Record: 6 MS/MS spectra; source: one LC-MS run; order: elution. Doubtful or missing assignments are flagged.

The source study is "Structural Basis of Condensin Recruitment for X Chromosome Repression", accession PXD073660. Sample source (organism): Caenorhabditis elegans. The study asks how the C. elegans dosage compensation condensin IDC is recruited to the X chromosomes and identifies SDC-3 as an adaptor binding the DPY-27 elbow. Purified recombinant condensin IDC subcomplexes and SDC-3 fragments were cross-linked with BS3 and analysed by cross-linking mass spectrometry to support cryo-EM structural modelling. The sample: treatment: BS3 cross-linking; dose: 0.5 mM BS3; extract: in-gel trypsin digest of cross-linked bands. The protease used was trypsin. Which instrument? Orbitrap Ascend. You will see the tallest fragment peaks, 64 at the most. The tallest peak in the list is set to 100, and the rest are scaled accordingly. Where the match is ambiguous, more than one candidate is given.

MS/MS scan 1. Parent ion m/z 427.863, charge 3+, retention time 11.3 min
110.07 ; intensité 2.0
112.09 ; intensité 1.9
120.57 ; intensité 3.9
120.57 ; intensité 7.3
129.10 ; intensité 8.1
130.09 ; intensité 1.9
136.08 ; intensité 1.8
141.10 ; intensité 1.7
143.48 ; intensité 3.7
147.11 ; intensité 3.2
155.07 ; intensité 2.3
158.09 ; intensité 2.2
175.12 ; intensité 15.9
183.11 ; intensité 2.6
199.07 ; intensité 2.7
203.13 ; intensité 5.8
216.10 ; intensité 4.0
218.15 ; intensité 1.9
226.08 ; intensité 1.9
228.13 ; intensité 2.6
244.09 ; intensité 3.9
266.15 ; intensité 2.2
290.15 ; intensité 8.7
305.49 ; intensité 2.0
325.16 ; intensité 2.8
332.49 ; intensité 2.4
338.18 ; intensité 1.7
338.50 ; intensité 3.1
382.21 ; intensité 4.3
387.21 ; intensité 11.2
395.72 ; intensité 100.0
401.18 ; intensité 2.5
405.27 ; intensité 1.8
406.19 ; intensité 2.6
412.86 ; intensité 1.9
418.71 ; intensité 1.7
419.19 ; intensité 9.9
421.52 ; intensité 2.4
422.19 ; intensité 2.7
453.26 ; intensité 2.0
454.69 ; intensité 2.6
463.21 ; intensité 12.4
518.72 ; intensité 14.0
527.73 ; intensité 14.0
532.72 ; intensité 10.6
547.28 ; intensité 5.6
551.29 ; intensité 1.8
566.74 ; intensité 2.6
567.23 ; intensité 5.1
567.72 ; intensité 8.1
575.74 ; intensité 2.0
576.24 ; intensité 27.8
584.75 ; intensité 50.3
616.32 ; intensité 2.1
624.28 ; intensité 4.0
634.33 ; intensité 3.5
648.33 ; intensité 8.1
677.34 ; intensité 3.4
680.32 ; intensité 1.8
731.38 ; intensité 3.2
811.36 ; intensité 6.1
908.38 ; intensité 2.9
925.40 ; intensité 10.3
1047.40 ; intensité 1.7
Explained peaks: 112.09 Imm-R-NH3; 158.09 y1-NH3; 175.12 y1; 216.10 internal NE-CO; 226.08 internal NE-H2O; 228.13 b2; 244.09 internal NE; 290.15 y2; 401.18 y3-H2O; 406.19 y6^2; 419.19 y3; 422.19 precursor-NH3^3; 454.69 y7-NH3^2; 463.21 y7^2; 518.72 y8-H2O^2; 527.73 y8^2; 547.28 y4; 575.74 y9-H2O^2; 576.24 y9-NH3^2; 584.75 y9^2; 648.33 y5; 811.36 y6; 908.38 y7-NH3; 925.40 y7
Putative IDs:
#1 INENM[Dioxidation]TKEDR, probability 0.90

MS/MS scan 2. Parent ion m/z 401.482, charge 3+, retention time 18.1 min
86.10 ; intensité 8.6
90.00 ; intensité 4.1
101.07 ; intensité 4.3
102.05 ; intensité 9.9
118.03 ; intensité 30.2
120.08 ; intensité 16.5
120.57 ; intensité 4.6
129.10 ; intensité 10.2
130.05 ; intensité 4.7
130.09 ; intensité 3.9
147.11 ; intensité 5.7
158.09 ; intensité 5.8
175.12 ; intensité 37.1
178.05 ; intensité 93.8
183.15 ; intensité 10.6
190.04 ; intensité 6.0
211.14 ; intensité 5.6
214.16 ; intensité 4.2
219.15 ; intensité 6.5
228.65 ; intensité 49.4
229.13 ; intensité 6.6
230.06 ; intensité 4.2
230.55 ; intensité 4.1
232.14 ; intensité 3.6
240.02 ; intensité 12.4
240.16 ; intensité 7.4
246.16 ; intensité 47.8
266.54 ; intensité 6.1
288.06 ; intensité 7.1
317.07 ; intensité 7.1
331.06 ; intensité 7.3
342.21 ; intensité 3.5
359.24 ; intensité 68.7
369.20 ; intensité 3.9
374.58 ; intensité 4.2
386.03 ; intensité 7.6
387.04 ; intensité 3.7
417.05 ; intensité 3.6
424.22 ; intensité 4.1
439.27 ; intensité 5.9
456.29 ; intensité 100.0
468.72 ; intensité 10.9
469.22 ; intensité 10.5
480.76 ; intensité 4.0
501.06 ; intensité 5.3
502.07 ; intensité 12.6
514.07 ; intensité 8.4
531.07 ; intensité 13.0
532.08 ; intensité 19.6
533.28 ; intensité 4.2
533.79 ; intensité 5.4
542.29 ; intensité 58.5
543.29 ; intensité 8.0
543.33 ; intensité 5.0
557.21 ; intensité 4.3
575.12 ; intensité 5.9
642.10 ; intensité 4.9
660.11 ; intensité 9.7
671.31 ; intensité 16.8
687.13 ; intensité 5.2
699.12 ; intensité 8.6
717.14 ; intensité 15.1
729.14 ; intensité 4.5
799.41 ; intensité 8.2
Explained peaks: 86.10 Imm-L/I; 101.07 Imm-Q; 102.05 Imm-E; 158.09 y1-NH3; 175.12 y1; 183.15 internal PL-CO; 211.14 internal PL; 228.65 y4^2; 229.13 y2-NH3; 246.16 y2; 342.21 y3-NH3; 359.24 y3; 439.27 y4-NH3; 456.29 y4; 531.07 b4; 543.33 y5; 642.10 b5-H2O; 660.11 b5; 729.14 b6-H2O
Putative IDs:
#1 M[Oxidation]SQDESPLAR and an iron(III) ion in place of three protons (+52.911 Da), position not fixed by the fragments, probability 0.90

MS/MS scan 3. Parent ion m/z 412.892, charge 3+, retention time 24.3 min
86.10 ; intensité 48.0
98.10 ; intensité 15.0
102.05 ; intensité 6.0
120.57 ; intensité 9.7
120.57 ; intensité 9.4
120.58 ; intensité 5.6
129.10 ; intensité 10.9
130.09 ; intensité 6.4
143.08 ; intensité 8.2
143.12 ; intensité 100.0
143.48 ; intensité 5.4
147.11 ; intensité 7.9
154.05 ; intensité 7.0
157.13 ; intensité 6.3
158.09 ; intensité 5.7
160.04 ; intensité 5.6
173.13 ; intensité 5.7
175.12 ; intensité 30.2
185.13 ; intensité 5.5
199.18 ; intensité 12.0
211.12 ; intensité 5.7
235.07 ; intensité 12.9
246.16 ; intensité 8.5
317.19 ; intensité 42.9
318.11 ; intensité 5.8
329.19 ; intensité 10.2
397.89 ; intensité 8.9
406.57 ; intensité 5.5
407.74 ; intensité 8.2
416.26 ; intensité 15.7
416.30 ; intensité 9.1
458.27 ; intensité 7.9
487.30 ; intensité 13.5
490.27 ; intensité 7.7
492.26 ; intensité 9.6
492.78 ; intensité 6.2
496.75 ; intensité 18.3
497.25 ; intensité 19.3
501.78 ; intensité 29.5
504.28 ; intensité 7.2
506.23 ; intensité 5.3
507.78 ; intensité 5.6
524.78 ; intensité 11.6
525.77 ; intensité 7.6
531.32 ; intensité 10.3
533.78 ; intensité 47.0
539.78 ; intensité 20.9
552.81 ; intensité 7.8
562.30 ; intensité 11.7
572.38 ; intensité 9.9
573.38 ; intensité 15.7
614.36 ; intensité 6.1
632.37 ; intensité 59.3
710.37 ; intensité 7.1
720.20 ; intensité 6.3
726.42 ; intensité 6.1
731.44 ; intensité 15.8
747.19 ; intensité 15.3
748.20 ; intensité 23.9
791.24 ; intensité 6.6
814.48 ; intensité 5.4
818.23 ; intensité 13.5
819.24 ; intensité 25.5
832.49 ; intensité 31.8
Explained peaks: 86.10 Imm-L/I; 129.10 y1-H2O; 130.09 y1-NH3; 143.12 a1; 147.11 y1; 235.07 internal SM[Oxidation]; 407.74 y7-H2O^2; 416.30 y3; 458.27 y8-CH4SO^2; 490.27 y8^2; 501.78 y9-CH4SO^2; 506.23 b4; 524.78 y9-H2O^2; 531.32 y4; 533.78 y9^2; 614.36 y5-H2O; 632.37 y5; 731.44 y6; 814.48 y7-H2O; 832.49 y7
Putative IDs:
#1 [Carbamidomethyl]-ISM[Oxidation]TVTDRIK, probability 0.70

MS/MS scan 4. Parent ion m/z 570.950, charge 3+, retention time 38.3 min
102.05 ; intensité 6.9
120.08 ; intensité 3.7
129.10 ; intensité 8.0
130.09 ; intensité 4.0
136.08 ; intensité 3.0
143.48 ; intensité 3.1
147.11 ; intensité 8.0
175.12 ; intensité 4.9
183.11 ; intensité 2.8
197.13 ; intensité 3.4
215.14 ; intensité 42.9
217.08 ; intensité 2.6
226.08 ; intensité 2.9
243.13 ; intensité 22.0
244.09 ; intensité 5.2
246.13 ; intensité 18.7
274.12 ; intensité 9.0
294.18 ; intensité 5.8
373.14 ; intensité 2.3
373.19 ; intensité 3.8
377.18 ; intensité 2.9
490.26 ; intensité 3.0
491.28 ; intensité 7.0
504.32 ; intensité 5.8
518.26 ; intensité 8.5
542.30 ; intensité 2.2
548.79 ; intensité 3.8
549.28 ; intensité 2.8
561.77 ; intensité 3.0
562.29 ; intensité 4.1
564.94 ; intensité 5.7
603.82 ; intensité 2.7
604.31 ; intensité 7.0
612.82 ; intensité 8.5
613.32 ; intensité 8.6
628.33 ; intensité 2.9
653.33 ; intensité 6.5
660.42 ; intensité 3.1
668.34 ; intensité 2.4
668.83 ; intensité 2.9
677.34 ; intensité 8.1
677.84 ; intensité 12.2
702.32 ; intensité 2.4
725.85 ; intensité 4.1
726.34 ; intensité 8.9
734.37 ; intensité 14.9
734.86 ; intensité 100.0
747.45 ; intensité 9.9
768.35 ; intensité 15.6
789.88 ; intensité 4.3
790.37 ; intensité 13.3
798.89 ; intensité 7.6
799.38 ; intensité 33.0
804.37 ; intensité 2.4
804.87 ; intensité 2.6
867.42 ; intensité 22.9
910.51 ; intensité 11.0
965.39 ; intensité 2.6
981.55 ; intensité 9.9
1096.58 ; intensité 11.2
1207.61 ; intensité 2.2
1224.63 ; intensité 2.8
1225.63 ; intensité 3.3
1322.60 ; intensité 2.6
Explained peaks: 102.05 Imm-E; 120.08 Imm-F; 129.10 y1-H2O; 130.09 y1-NH3; 136.08 Imm-Y; 147.11 y1; 215.14 a2; 243.13 b2; 244.09 internal QD; 294.18 y2; 373.14 internal N[Deamidated]EQ; 491.28 y8^2; 504.32 y4; 548.79 y9^2; 564.94 precursor-H2O^3; 603.82 y10-H2O^2; 604.31 y10-NH3^2; 612.82 y10^2; 613.32 y10^2 M+1; 660.42 y5; 668.34 y11-H2O^2; 668.83 y11-NH3^2; 677.34 y11^2; 677.84 y11^2 M+1; 725.85 y12-H2O^2; 726.34 y12-NH3^2; 734.86 y12^2; 747.45 y6; 790.37 y13-H2O^2; 799.38 y13^2; 910.51 y7; 981.55 y8; 1096.58 y9; 1207.61 y10-NH3; 1224.63 y10
Putative IDs:
#1 LEN[Deamidated]EQDAYSRPLFK, probability 0.85
#2 LENEQ[Deamidated]DAYSRPLFK, probability 0.10
Positional isomers that this scan does not fully resolve.

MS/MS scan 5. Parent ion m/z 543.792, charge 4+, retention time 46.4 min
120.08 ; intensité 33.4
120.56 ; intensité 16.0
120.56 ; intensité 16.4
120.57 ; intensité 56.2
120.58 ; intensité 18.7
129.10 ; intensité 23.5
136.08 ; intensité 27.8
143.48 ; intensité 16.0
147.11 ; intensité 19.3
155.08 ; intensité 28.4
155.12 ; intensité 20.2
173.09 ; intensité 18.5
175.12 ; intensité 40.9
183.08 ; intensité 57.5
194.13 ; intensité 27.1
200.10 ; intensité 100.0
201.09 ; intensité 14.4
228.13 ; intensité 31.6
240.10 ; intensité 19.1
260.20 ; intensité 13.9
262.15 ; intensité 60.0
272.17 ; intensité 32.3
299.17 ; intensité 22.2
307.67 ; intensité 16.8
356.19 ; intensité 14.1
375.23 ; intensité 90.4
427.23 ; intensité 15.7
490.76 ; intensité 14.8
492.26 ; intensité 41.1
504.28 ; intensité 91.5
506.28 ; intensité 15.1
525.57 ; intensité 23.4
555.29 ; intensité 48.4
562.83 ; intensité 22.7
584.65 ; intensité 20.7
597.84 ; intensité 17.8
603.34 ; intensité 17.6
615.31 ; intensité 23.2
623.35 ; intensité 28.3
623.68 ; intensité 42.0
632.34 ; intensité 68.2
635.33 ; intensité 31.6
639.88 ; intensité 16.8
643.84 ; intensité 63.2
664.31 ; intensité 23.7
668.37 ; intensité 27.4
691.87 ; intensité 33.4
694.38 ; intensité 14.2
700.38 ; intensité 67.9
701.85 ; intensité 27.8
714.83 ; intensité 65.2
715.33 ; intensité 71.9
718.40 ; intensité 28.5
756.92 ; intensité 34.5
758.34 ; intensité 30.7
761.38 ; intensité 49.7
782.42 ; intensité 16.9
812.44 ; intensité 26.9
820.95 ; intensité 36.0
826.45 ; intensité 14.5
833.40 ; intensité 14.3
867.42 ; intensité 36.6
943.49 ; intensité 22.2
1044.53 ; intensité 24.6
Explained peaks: no assignments
Putative IDs: none found

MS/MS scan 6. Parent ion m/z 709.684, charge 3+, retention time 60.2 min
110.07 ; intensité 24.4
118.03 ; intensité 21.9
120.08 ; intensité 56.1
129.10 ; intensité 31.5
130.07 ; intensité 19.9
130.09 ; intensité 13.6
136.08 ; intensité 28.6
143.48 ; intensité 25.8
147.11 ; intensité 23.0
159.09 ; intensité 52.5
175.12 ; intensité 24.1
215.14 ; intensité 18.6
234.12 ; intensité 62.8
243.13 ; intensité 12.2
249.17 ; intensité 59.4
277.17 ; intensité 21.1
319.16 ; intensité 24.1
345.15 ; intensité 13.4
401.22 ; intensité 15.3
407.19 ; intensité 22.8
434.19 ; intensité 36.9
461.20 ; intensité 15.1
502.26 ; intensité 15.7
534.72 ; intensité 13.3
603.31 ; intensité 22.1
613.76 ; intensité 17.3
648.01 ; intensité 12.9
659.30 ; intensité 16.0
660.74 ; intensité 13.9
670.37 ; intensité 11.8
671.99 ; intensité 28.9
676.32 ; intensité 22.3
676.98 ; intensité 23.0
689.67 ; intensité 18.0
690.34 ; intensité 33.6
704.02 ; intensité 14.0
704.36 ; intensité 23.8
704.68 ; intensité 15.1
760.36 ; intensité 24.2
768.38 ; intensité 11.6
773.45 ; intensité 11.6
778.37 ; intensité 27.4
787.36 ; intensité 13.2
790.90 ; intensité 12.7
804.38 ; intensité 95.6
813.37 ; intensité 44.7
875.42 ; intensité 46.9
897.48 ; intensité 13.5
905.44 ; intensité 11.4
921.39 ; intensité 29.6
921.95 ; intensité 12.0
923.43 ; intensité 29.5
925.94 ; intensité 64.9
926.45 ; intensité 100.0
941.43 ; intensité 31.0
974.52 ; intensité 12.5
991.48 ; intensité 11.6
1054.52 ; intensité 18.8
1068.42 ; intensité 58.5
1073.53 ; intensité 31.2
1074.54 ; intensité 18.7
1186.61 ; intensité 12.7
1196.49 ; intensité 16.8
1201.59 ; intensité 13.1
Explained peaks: 110.07 Imm-H; 120.08 Imm-F; 129.10 y1-H2O; 130.09 y1-NH3; 136.08 Imm-Y; 147.11 y1; 215.14 internal LE-CO; 243.13 internal LE; 249.17 a2; 277.17 b2; 319.16 y3; 407.19 y7^2; 434.19 y4; 676.32 y6; 760.36 b7-H2O; 778.37 b7; 813.37 y7; 923.43 b8-H2O; 925.94 y16^2; 926.45 y8; 941.43 b8; 1054.52 b9; 1073.53 y9; 1186.61 y10; 1201.59 b10
Putative IDs:
#1 [Delta:H(2)C(2)]-IHGDLESYIFLHELDGDK, probability 0.55